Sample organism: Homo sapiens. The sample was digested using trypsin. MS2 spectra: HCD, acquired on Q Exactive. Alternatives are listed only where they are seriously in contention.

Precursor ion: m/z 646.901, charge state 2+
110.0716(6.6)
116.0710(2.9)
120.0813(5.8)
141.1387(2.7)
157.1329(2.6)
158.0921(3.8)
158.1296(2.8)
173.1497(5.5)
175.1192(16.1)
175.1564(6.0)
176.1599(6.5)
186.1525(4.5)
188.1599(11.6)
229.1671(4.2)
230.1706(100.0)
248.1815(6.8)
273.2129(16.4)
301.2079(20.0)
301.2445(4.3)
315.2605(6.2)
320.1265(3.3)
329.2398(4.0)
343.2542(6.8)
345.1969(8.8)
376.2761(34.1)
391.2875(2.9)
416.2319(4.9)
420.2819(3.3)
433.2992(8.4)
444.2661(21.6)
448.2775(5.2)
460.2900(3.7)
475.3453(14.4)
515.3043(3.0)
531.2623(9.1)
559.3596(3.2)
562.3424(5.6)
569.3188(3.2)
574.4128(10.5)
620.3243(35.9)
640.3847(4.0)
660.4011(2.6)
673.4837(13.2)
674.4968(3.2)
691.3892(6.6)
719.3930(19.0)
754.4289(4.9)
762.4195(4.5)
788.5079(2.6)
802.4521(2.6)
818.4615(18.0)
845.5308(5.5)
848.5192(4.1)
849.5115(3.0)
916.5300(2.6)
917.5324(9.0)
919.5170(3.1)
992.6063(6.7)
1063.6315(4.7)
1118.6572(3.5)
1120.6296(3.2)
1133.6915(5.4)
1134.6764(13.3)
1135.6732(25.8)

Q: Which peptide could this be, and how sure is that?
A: (tmt)-AFGDVVVK(tmt) (prob. 0.99)

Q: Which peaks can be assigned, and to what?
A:
* 120.0813 = F immonium
* 230.1706 = intact tag
* 273.2129 = a1
* 301.2079 = b1
* 320.1265 = int FGD
* 376.2761 = y1
* 420.2819 = a2
* 448.2775 = b2
* 475.3453 = y2
* 574.4128 = y3
* 620.3243 = b4
* 673.4837 = y4
* 719.3930 = b5
* 788.5079 = y5
* 818.4615 = b6
* 845.5308 = y6
* 917.5324 = b7
* 992.6063 = y7

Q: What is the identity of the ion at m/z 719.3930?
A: mz=719.3930; ion=b5; description=the first 5 residues (AFGDV), charge 1+

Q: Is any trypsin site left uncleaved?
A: It has none.

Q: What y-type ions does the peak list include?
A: y1, y2, y3, y4, y5, y6 and y7.

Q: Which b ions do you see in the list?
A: b1, b2, b4, b5, b6 and b7.